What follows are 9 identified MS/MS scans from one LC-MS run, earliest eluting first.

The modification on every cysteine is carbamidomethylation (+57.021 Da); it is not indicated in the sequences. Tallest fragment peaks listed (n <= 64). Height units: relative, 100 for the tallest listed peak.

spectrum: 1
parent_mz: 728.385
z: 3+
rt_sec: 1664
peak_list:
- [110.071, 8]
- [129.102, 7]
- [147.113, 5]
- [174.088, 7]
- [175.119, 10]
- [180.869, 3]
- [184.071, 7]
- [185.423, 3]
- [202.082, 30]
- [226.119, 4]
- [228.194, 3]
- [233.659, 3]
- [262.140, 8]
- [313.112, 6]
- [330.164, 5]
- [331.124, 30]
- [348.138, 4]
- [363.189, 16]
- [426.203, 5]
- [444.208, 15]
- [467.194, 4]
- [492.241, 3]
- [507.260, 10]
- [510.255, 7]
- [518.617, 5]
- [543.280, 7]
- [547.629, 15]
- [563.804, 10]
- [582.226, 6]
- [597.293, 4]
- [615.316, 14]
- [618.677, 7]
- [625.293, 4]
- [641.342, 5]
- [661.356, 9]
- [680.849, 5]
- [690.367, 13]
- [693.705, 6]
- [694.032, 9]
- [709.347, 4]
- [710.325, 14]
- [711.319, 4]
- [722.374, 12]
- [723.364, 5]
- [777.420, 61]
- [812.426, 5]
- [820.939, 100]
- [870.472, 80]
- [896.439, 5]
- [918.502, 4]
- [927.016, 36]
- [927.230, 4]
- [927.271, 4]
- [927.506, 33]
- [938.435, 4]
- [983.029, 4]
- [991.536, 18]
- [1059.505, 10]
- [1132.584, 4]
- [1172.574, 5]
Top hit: NSELVSPVKPERLSSGQAER
Match confidence: 90%
Modifications: none
Ions assigned: 175.119 = y1, 1132.584 = y10, 615.316 = y11^2, 777.420 = y14^2, 820.939 = y15^2, 870.472 = y16^2, 927.016 = y17^2, 991.536 = y18^2, 661.356 = y18^3, 690.367 = y19^3, 202.082 = b2, 331.124 = b3, 444.208 = b4, 543.280 = b5, 918.502 = y17-17^2, 983.029 = y18-17^2, 184.071 = b2-18, 313.112 = b3-18, 426.203 = b4-18, 709.347 = b7-18, 174.088 = a2, 722.374 = precursor-18^3, 330.164 = internal SEL

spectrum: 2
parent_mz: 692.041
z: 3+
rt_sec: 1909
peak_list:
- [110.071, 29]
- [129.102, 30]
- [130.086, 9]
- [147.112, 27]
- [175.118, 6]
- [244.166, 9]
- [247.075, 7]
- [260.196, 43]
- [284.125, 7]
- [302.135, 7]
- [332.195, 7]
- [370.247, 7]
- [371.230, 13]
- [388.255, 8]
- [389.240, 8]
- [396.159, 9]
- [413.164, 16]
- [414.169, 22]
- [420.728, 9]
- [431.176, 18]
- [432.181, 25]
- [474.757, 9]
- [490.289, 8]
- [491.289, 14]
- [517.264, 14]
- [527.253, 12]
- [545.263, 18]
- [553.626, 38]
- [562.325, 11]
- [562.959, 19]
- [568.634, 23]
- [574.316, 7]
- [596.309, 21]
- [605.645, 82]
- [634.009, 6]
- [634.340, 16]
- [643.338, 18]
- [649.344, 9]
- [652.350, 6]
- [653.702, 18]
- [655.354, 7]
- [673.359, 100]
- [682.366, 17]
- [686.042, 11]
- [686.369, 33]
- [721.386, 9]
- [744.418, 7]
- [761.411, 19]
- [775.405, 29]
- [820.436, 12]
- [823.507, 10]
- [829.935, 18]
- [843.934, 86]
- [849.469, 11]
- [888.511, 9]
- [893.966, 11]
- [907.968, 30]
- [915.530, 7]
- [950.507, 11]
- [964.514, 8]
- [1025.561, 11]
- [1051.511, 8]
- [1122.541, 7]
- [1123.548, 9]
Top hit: DMIARPRQPVAQWHQLK
Match confidence: 99%
Modifications: none
Ions assigned: 147.112 = y1, 260.196 = y2, 388.255 = y3, 744.418 = y12^2, 653.702 = y16^3, 247.075 = b2, 420.728 = b7^2, 682.366 = b12^2, 775.405 = b13^2, 843.934 = b14^2, 907.968 = b15^2, 964.514 = b16^2, 129.102 = y1-18, 130.086 = y1-17, 370.247 = y3-18, 371.230 = y3-17, 849.469 = y14-17^2, 673.359 = b12-18^2, 686.042 = precursor-18^3, 686.369 = precursor-17^3, 110.071 = imm(H)

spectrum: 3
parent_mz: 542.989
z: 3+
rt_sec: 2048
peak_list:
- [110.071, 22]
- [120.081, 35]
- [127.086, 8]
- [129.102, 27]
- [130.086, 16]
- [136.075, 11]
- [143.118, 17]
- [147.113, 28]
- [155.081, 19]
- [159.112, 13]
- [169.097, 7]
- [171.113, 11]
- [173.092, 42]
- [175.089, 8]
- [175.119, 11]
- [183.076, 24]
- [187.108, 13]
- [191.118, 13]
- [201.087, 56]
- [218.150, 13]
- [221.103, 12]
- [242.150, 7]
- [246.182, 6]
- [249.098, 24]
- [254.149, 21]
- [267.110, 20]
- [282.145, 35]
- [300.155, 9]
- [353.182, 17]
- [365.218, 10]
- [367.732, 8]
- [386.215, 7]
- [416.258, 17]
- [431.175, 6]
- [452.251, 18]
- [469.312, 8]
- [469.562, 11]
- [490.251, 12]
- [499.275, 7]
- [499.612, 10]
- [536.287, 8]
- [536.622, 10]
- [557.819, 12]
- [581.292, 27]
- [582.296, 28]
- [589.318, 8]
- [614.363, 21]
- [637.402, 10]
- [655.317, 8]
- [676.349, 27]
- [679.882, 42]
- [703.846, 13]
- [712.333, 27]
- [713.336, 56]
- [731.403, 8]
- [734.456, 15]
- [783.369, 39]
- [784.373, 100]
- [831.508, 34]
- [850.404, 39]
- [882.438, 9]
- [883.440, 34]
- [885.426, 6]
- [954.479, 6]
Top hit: VSTLGPLQPPPAPPKK
Match confidence: 90%
Modifications: none
Ions assigned: 147.113 = y1, 469.312 = y4, 637.402 = y6, 734.456 = y7, 367.732 = y7^2, 831.508 = y8, 416.258 = y8^2, 187.108 = b2, 129.102 = y1-18, 130.086 = y1-17, 169.097 = b2-18, 159.112 = a2
Likely co-fragmented peptide: EAVAMESFAK [z=2] - 201.087 = b2, 218.150 = y2, 300.155 = b3, 365.218 = y3, 452.251 = y4, 581.292 = y5, 712.333 = y6, 783.369 = y7, 882.438 = y8

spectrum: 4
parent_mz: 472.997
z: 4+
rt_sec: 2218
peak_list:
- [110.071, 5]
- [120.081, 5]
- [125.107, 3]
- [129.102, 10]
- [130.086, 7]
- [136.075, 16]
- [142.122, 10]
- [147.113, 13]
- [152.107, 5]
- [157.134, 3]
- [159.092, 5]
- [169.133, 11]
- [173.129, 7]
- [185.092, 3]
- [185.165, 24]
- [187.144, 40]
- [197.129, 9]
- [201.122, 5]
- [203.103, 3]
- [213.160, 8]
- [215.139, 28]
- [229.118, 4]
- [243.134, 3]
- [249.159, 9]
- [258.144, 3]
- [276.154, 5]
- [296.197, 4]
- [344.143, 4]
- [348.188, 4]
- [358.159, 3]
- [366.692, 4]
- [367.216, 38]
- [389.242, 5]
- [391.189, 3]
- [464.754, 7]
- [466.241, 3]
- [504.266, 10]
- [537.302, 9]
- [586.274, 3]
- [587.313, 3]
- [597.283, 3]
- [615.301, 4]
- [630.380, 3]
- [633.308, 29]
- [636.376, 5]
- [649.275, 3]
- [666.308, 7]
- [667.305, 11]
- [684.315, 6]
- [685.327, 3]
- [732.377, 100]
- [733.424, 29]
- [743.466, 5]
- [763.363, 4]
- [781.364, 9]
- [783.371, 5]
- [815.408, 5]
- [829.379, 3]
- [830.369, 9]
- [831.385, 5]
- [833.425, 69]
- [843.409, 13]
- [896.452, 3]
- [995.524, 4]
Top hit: VLSRPNAQELPSMYQR
Match confidence: 90%
Modifications: none
Ions assigned: 466.241 = y3, 597.283 = y4, 684.315 = y5, 781.364 = y6, 391.189 = y6^2, 213.160 = b2, 995.524 = b9, 666.308 = y5-18, 763.363 = y6-18, 185.165 = a2, 136.075 = imm(Y)
Likely co-fragmented peptide: LTVEDLEK [z=2] - 147.113 = y1, 215.139 = b2, 276.154 = y2, 389.242 = y3, 504.266 = y4, 633.308 = y5, 732.377 = y6, 833.425 = y7

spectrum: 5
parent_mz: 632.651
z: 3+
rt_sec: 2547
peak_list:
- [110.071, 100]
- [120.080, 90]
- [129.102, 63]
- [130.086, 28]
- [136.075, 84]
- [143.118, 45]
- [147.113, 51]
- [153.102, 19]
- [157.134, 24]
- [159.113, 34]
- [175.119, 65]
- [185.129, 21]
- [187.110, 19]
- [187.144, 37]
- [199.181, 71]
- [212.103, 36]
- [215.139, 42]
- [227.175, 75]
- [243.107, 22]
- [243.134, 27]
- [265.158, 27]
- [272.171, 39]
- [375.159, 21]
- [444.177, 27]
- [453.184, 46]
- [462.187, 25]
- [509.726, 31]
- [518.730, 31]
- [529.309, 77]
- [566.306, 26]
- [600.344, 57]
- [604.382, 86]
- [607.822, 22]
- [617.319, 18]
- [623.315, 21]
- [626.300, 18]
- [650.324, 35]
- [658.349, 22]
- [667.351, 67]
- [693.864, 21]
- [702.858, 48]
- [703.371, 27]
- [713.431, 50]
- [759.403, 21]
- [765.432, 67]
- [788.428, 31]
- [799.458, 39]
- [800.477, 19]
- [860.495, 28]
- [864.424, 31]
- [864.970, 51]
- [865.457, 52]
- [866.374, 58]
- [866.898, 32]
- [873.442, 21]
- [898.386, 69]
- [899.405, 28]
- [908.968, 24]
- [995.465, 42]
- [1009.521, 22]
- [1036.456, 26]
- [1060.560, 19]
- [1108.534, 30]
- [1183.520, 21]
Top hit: HMDHVESSLFIAPGTVR
Match confidence: 90%
Modifications: none
Ions assigned: 175.119 = y1, 529.309 = y5, 265.158 = y5^2, 600.344 = y6, 713.431 = y7, 860.495 = y8, 375.159 = b6^2, 462.187 = b8^2, 1036.456 = b9, 518.730 = b9^2, 1183.520 = b10, 453.184 = b8-18^2, 509.726 = b9-18^2, 110.071 = imm(H), 120.080 = imm(F)

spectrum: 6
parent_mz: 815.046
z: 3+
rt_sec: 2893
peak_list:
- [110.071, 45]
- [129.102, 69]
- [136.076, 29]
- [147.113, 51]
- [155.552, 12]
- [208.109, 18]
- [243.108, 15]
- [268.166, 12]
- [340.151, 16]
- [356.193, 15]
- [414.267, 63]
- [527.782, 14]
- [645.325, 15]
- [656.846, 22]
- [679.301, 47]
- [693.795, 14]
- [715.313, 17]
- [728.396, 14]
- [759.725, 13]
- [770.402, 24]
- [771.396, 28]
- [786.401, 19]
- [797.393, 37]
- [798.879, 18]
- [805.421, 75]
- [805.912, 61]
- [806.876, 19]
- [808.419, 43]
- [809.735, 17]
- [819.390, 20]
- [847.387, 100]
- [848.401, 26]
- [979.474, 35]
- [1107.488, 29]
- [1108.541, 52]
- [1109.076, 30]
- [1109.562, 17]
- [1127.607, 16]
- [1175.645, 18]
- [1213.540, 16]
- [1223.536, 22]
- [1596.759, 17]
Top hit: ARGCAYPAPYLDEYGETDPGLK
Match confidence: 90%
Modifications: only the fixed ones
Ions assigned: 147.113 = y1, 414.267 = y4, 979.474 = y9, 1223.536 = y11, 1596.759 = y14, 798.879 = y14^2, 679.301 = b6, 340.151 = b6^2, 847.387 = b8, 1107.488 = b10, 129.102 = y1-18, 819.390 = a8, 268.166 = internal PGL, 136.076 = imm(Y)

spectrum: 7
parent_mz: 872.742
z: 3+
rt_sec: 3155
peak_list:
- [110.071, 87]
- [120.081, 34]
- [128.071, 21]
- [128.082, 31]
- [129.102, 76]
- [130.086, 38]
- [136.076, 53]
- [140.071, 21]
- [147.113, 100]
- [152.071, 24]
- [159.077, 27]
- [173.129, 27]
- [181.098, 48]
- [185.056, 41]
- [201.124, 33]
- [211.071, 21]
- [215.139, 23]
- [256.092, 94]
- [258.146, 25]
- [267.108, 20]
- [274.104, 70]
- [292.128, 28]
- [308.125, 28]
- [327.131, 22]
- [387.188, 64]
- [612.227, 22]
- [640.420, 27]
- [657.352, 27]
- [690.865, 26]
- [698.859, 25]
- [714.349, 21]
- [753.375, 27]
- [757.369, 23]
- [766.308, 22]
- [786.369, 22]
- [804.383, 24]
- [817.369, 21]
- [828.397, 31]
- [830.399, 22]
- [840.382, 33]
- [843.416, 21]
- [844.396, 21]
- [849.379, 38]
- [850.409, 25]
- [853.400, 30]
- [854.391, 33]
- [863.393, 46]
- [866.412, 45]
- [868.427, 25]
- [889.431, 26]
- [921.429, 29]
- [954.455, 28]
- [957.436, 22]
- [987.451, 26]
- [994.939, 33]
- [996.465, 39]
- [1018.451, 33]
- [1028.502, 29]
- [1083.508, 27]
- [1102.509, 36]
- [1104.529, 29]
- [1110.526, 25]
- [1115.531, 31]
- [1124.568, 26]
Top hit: DSALIQM(ox)ADGNQSQLAM(ox)NHLNGQK
Match confidence: 90%
Modifications: oxidation on M7 and oxidation on M17
Ions assigned: 147.113 = y1, 1028.502 = y9, 828.397 = y15^2, 921.429 = y17^2, 994.939 = y18^2, 1115.531 = y20^2, 274.104 = b3, 387.188 = b4, 1018.451 = b10, 129.102 = y1-18, 130.086 = y1-17, 258.146 = y2-17, 1124.568 = y10-17, 889.431 = y17-64^2, 185.056 = b2-18, 256.092 = b3-18, 757.369 = b7-18, 954.455 = b10-64, 110.071 = imm(H)

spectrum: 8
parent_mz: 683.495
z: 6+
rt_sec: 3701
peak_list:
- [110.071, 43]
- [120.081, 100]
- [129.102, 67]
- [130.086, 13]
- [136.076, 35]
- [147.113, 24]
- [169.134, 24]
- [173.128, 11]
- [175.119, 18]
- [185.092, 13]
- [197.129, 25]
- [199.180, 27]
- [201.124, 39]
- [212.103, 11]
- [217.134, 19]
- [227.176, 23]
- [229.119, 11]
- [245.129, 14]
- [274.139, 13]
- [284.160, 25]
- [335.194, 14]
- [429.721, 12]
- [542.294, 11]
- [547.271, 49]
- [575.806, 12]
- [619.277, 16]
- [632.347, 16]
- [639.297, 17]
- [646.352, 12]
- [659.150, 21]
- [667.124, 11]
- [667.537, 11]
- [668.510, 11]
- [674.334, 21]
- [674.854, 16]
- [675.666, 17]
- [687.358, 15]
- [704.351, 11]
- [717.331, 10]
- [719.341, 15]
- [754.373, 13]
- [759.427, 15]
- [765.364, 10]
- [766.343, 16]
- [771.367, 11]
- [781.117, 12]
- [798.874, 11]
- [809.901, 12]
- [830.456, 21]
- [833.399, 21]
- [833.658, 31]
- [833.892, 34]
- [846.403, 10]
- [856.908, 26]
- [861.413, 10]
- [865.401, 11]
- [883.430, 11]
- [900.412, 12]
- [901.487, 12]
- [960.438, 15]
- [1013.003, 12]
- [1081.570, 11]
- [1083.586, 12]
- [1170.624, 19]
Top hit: FPSSFAEPLDKGEMEFKMPSKPGEDFEHAALVPDTSK
Match confidence: 90%
Modifications: none
Ions assigned: 147.113 = y1, 335.194 = y3, 547.271 = y5, 274.139 = y5^2, 646.352 = y6, 759.427 = y7, 830.456 = y8, 901.487 = y9, 856.908 = y16^2, 1013.003 = y19^2, 675.666 = y19^3, 719.341 = y20^3, 245.129 = b2, 766.343 = b7, 129.102 = y1-18, 130.086 = y1-17, 771.367 = y14-17^2, 619.277 = b6-18, 217.134 = a2, 110.071 = imm(H), 120.081 = imm(F)

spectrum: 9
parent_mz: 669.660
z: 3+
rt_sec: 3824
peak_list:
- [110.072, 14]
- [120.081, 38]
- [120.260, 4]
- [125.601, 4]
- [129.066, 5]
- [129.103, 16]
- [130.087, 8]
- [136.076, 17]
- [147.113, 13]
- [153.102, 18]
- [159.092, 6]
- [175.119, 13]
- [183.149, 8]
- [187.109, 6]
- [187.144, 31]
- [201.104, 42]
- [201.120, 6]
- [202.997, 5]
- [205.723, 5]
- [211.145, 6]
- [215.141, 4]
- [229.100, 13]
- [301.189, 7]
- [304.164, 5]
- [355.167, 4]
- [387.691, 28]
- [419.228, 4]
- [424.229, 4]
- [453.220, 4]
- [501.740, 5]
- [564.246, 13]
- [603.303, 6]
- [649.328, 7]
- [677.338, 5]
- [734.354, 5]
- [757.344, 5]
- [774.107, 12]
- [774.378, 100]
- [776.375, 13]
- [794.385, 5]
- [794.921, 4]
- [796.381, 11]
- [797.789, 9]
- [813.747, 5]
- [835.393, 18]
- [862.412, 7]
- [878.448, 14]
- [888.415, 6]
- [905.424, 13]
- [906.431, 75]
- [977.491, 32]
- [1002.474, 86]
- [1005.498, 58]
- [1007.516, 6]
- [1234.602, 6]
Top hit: DIFRSDTAVPMPLMEER
Match confidence: 99%
Modifications: none
Ions assigned: 175.119 = y1, 304.164 = y2, 564.246 = y4, 677.338 = y5, 774.378 = y6, 387.691 = y6^2, 905.424 = y7, 453.220 = y7^2, 1002.474 = y8, 501.740 = y8^2, 734.354 = b6, 835.393 = b7, 906.431 = b8, 1005.498 = b9, 757.344 = y6-17, 888.415 = b8-18, 201.120 = a2, 183.149 = internal PL-28, 201.104 = internal PM-28, 211.145 = internal PL, 229.100 = internal PM, 120.081 = imm(F)

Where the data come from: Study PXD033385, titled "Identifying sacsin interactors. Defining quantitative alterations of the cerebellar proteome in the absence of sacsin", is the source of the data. Species listed for the study: Homo sapiens and Mus musculus. Mouse cerebellum lysed in 8 M urea, in-solution trypsin digestion, label-free nLC-ESI-MS/MS on Orbitrap Exploris 480; sacsin immunoprecipitation eluates from differentiated SH-SY5Y cells analysed on Q Exactive HF. Experimental condition: strain: C57BL/6; material: cerebellum; genotype: wild type; extract: whole tissue lysate (8 M urea); method: Orbitrap Exploris 480. Digestion: trypsin. Which fragmentation method? HCD.